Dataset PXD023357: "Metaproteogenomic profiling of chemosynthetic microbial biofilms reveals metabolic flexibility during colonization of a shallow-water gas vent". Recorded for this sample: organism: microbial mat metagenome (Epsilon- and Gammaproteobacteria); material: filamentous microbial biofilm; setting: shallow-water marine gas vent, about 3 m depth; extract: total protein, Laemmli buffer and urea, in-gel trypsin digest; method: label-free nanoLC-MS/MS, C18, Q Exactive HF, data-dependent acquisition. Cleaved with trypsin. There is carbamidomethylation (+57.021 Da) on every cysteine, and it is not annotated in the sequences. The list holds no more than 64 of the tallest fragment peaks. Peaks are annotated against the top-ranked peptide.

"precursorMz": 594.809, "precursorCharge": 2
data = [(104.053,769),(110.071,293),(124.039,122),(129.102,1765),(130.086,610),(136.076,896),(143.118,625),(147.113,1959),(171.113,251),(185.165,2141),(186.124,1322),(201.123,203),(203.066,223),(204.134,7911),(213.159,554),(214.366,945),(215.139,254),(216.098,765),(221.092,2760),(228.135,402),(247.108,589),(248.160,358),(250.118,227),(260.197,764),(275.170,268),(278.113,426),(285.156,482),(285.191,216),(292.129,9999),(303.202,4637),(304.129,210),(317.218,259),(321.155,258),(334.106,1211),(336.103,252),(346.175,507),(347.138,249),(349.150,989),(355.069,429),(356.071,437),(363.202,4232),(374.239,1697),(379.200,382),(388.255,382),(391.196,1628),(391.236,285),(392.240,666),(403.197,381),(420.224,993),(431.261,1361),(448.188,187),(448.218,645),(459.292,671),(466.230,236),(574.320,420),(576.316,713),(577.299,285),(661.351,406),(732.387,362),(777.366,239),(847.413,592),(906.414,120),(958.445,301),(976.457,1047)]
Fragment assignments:
129.102	y1-H2O+
130.086	y1-NH3+
147.113	y1+
185.165	a2+
201.123	y2-NH3+
213.159	b2+
275.170	y3+
388.255	y4+
459.292	y5+
574.320	y6+
661.351	y7+
732.387	y8+
847.413	y9+
958.445	y10-H2O+
976.457	y10+
Peptide matches:
- VIEDASN(+0.98)ALGAK (0.99)
Elemental formula: C50H85N13O20 | Theoretical neutral mass: 1187.6034 Da | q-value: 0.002 | Observed mass: 1187.603 Da | Residues whose order the peaks leave open: V1-I2, G10-A11